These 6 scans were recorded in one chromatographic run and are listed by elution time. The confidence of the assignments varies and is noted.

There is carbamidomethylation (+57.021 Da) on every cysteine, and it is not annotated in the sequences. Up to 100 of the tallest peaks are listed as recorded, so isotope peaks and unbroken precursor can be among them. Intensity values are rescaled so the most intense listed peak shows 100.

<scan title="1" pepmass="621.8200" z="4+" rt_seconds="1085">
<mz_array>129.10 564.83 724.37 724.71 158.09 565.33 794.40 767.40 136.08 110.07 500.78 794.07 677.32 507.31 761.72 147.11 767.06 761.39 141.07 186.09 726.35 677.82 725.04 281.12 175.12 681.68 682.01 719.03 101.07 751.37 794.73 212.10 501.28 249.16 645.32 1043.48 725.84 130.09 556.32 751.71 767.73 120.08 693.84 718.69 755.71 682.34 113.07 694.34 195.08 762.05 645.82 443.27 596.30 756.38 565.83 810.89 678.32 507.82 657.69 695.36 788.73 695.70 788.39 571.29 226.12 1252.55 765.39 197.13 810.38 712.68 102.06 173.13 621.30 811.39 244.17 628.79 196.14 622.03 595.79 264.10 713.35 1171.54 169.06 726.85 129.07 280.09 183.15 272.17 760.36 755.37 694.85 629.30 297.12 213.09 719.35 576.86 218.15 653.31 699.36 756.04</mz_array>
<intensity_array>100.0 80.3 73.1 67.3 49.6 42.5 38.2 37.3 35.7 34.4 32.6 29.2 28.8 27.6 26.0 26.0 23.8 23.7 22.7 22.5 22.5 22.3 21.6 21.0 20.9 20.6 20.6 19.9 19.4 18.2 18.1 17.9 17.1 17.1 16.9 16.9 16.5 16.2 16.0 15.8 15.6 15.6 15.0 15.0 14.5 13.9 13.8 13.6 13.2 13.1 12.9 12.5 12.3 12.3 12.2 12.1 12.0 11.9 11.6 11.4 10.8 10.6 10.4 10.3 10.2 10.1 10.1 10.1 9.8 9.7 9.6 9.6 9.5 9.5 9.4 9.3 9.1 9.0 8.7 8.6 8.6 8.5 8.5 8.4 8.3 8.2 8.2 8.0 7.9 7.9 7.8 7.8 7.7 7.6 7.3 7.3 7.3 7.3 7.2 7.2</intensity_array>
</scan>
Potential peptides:
- NAQSNALQEREDDRVGLVRGEK: 90%
Ions assigned:
  147.11 y(1)
  507.31 y(9)²⁺
  564.83 y(10)²⁺
  695.36 y(18)³⁺
  724.37 y(19)³⁺
  767.06 y(20)³⁺
  186.09 b(2)
  129.10 y(1)-H2O
  130.09 y(1)-NH3
  556.32 y(10)-NH3²⁺
  169.06 b(2)-NH3
  297.12 b(3)-NH3
  810.38 b(8)-NH3
  158.09 a(2)
  101.07 imm Q
  102.06 imm E
  507.82 y(9)²⁺ isotope
  565.33 y(10)²⁺ isotope
  565.83 y(10)²⁺ 2nd isotope
  695.70 y(18)³⁺ isotope
  724.71 y(19)³⁺ isotope
  725.04 y(19)³⁺ 2nd isotope
  767.40 y(20)³⁺ isotope
  767.73 y(20)³⁺ 2nd isotope
  811.39 b(8)-NH3 isotope

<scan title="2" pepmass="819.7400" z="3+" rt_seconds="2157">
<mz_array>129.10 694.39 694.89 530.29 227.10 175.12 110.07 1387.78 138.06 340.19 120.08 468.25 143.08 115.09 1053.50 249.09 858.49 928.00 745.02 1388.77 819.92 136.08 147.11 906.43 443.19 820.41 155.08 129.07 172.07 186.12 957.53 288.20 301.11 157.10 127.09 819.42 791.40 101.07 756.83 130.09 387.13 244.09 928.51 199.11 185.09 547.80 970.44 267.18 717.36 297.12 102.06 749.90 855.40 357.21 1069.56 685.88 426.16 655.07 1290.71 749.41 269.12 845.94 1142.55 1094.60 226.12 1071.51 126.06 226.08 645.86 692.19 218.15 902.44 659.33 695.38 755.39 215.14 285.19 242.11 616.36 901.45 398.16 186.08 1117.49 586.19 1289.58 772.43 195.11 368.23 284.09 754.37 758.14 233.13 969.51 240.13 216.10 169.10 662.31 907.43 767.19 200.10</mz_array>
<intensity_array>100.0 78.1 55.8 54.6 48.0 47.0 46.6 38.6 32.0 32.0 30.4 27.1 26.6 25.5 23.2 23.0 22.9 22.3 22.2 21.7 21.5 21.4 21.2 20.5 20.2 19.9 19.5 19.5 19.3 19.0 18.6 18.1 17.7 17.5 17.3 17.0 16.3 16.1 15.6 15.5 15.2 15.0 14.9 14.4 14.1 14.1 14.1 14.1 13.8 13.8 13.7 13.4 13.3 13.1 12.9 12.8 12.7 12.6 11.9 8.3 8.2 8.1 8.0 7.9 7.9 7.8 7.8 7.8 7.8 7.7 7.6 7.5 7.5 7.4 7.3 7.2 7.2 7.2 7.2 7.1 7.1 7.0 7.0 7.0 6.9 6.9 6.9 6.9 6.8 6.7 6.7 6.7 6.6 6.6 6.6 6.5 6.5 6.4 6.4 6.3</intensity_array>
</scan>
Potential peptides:
- AAGNECPELQPPVHGKIEPSQAK: 90%
Ions assigned:
  147.11 y(1)
  218.15 y(2)
  530.29 y(5)
  659.33 y(6)
  772.43 y(7)
  957.53 y(9)
  1094.60 y(10)
  547.80 y(10)²⁺
  1290.71 y(12)
  645.86 y(12)²⁺
  1387.78 y(13)
  694.39 y(13)²⁺
  928.00 y(17)²⁺
  143.08 b(2)
  200.10 b(3)
  443.19 b(5)
  129.10 y(1)-H2O
  130.09 y(1)-NH3
  755.39 y(7)-NH3
  685.88 y(13)-NH3²⁺
  749.41 y(14)-H2O²⁺
  749.90 y(14)-NH3²⁺
  297.12 b(4)-NH3
  426.16 b(5)-NH3
  586.19 b(6)-NH3
  115.09 a(2)
  301.11 internal GNE
  340.19 internal PEL
  387.13 internal ECP
  468.25 internal PELQ
  616.36 internal PPVHGK
  101.07 imm Q
  102.06 imm E
  110.07 imm H
  694.89 y(13)²⁺ isotope
  928.51 y(17)²⁺ isotope

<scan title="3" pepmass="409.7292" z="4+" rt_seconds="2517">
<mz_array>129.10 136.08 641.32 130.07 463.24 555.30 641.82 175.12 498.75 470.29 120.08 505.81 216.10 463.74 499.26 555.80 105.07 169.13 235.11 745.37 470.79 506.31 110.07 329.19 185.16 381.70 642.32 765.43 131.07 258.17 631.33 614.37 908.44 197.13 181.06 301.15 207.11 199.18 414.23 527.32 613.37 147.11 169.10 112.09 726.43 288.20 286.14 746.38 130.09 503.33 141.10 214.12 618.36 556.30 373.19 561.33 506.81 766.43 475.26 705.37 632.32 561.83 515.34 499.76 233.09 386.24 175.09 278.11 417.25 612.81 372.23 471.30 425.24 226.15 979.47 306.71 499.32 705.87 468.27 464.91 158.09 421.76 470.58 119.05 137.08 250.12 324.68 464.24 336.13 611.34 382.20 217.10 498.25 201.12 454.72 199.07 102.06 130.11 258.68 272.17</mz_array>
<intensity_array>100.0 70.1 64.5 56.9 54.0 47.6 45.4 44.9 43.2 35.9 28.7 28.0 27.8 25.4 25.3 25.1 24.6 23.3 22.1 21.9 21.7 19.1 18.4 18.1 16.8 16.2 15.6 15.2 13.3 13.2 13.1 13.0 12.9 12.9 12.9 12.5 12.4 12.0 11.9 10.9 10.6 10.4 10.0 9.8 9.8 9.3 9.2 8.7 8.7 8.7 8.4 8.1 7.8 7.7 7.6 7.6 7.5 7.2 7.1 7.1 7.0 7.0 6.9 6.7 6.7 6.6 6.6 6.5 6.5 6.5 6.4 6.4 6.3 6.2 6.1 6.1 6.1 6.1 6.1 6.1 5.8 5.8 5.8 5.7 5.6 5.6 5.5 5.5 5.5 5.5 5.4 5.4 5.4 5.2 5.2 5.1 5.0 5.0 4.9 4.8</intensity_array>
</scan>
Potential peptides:
- LLKGDLAYNYRGPR: 99%
Ions assigned:
  175.12 y(1)
  272.17 y(2)
  329.19 y(3)
  324.68 y(5)²⁺
  381.70 y(6)²⁺
  463.24 y(7)²⁺
  498.75 y(8)²⁺
  555.30 y(9)²⁺
  612.81 y(10)²⁺
  641.32 y(11)²⁺
  705.37 y(12)²⁺
  470.58 y(12)³⁺
  527.32 b(5)
  158.09 y(1)-NH3
  468.27 y(4)-NH3
  631.33 y(5)-NH3
  745.37 y(6)-NH3
  373.19 y(6)-NH3²⁺
  908.44 y(7)-NH3
  454.72 y(7)-NH3²⁺
  979.47 y(8)-NH3
  169.13 b(3)-H2O²⁺
  199.18 a(2)
  499.32 a(5)
  286.14 internal GDL
  301.15 internal KGD
  414.23 internal LKGD
  112.09 imm R-NH3
  136.08 imm Y
  137.08 imm Y isotope
  382.20 y(6)²⁺ isotope
  463.74 y(7)²⁺ isotope
  464.24 y(7)²⁺ 2nd isotope
  499.26 y(8)²⁺ isotope
  499.76 y(8)²⁺ 2nd isotope
  555.80 y(9)²⁺ isotope
  556.30 y(9)²⁺ 2nd isotope
  641.82 y(11)²⁺ isotope
  642.32 y(11)²⁺ 2nd isotope
  705.87 y(12)²⁺ isotope
  746.38 y(6)-NH3 isotope

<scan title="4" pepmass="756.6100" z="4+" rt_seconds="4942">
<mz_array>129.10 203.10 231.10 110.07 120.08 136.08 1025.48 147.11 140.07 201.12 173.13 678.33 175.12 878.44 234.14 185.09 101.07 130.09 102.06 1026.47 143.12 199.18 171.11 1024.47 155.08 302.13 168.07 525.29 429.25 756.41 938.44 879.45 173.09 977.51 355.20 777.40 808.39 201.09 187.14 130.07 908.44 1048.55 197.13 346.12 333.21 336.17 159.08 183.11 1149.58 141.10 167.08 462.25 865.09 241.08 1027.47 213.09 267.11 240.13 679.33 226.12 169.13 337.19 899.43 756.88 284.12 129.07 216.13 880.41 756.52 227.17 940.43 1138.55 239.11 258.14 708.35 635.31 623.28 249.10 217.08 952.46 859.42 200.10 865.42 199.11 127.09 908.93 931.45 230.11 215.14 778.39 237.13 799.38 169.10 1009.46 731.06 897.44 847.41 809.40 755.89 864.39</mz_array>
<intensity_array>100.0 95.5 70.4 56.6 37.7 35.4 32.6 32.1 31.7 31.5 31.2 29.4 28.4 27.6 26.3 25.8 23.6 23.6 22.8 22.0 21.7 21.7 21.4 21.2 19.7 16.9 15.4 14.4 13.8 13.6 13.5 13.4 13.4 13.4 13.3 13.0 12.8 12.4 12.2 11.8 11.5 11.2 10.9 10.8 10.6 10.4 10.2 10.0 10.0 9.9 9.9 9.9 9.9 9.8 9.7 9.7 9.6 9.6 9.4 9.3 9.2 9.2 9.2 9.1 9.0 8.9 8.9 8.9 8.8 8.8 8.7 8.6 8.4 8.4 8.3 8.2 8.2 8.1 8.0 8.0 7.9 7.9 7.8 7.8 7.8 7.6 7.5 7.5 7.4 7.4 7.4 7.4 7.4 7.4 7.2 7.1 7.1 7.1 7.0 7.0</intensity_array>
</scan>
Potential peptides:
- TEAEPTHVN[+0.9840]EEKLEHETAVTVSEEVSK: 75%
- TEAEPTHVNEEKLEHETAVTVSEEVSK picked at isotope +1: 10%
The 1 Da shift has two readings: isotope or deamidation.
Ions assigned (first sequence):
  147.11 y(1)
  234.14 y(2)
  333.21 y(3)
  462.25 y(4)
  678.33 y(6)
  777.40 y(7)
  878.44 y(8)
  977.51 y(9)
  1048.55 y(10)
  1149.58 y(11)
  708.35 y(13)²⁺
  231.10 b(2)
  302.13 b(3)
  129.10 y(1)-H2O
  130.09 y(1)-NH3
  216.13 y(2)-H2O
  213.09 b(2)-H2O
  284.12 b(3)-H2O
  864.39 b(15)-H2O²⁺
  203.10 a(2)
  336.17 internal PTH
  346.12 internal SEE
  102.06 imm E
  110.07 imm H
  679.33 y(6) isotope
  879.45 y(8) isotope

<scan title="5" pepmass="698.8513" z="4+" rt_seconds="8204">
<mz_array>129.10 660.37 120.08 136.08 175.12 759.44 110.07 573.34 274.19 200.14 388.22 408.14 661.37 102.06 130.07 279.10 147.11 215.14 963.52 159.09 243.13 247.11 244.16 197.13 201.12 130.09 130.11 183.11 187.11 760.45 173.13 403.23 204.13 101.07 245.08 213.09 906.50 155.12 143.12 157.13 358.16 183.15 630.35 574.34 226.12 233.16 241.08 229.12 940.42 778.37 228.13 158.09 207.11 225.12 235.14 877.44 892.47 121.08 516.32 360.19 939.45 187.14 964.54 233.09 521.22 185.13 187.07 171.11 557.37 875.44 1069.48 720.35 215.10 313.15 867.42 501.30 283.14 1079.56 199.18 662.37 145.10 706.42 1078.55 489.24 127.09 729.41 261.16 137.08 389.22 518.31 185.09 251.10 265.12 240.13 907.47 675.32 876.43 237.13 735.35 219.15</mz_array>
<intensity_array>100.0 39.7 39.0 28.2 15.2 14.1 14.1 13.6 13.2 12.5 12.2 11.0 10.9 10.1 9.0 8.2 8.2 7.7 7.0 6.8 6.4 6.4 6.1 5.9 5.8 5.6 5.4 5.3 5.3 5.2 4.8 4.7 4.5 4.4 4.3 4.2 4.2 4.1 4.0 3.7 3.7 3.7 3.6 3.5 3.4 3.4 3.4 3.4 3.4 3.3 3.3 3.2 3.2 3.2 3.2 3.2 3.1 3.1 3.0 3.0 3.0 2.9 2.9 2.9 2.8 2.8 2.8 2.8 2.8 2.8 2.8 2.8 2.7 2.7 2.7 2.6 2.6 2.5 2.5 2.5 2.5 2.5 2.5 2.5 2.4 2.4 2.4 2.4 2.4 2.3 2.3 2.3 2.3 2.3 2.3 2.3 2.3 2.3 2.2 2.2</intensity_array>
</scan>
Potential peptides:
- AKYDEIFLKTDKDM[+15.9949]DGFVSGLEVR: 99%
Ions assigned:
  175.12 y(1)
  274.19 y(2)
  403.23 y(3)
  516.32 y(4)
  573.34 y(5)
  660.37 y(6)
  759.44 y(7)
  906.50 y(8)
  963.52 y(9)
  1078.55 y(10)
  200.14 b(2)
  720.35 b(6)
  867.42 b(7)
  158.09 y(1)-NH3
  183.11 b(2)-NH3
  358.16 internal DEI
  408.14 internal YDE
  521.22 internal YDEI
  102.06 imm E
  120.08 imm F
  136.08 imm Y
  121.08 imm F isotope
  137.08 imm Y isotope
  574.34 y(5) isotope
  661.37 y(6) isotope
  1079.56 y(10) isotope

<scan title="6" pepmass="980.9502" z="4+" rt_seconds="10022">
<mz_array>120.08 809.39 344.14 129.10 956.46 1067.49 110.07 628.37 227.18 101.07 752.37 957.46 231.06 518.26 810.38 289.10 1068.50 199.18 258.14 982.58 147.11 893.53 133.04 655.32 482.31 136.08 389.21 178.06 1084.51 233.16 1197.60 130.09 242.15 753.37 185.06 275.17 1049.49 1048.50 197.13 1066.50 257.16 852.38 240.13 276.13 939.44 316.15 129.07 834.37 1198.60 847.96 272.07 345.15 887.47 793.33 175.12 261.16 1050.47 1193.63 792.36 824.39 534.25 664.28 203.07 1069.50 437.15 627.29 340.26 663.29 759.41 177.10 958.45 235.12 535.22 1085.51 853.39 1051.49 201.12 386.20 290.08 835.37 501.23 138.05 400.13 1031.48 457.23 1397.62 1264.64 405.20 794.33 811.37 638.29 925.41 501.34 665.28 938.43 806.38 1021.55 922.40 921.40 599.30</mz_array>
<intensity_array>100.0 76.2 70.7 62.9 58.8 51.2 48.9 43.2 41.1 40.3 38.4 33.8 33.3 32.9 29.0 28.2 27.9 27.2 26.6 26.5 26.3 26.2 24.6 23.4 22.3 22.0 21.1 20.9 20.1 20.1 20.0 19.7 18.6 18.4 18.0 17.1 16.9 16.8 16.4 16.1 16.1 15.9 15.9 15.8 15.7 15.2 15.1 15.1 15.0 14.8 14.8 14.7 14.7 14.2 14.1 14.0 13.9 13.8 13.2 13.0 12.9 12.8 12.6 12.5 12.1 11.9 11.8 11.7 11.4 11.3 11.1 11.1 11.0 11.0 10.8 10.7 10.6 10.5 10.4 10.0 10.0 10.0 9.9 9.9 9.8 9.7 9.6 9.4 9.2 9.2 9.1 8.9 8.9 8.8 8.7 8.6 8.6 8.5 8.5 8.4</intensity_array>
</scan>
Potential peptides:
- DDILNGSHPVSFDKACEFAGFQCQIQFGPHNEQK: 90%
Ions assigned:
  147.11 y(1)
  275.17 y(2)
  518.26 y(4)
  655.32 y(5)
  752.37 y(6)
  809.39 y(7)
  405.20 y(7)²⁺
  956.46 y(8)
  1084.51 y(9)
  1197.60 y(10)
  599.30 y(10)²⁺
  231.06 b(2)
  344.14 b(3)
  457.23 b(4)
  852.38 b(8)
  1048.50 b(10)
  1397.62 b(13)
  129.10 y(1)-H2O
  130.09 y(1)-NH3
  257.16 y(2)-H2O
  258.14 y(2)-NH3
  386.20 y(3)-H2O
  501.23 y(4)-NH3
  638.29 y(5)-NH3
  792.36 y(7)-NH3
  939.44 y(8)-NH3
  1066.50 y(9)-H2O
  1067.49 y(9)-NH3
  534.25 y(9)-NH3²⁺
  834.37 b(8)-H2O
  1031.48 b(10)-NH3
  203.07 a(2)
  316.15 a(3)
  824.39 a(8)
  129.07 internal AG
  197.13 internal PV
  199.18 internal IL-CO
  227.18 internal IL
  242.15 internal QI
  276.13 internal FQ
  289.10 internal QC
  389.21 internal IQF
  437.15 internal CEF
  101.07 imm Q
  110.07 imm H
  120.08 imm F
  133.04 imm C(cam)
  345.15 b(3) isotope
  753.37 y(6) isotope
  835.37 b(8)-H2O isotope
  853.39 b(8) isotope
  957.46 y(8) isotope
  1049.49 b(10) isotope
  1068.50 y(9)-NH3 isotope
  1069.50 y(9)-NH3 2nd isotope
  1085.51 y(9) isotope
  1198.60 y(10) isotope

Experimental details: Source organism: Homo sapiens. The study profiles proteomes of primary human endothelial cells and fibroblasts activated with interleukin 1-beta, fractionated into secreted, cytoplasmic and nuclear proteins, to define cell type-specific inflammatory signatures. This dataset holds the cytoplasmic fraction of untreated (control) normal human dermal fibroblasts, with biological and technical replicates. The digestion used trypsin. Fragmentation technique: HCD.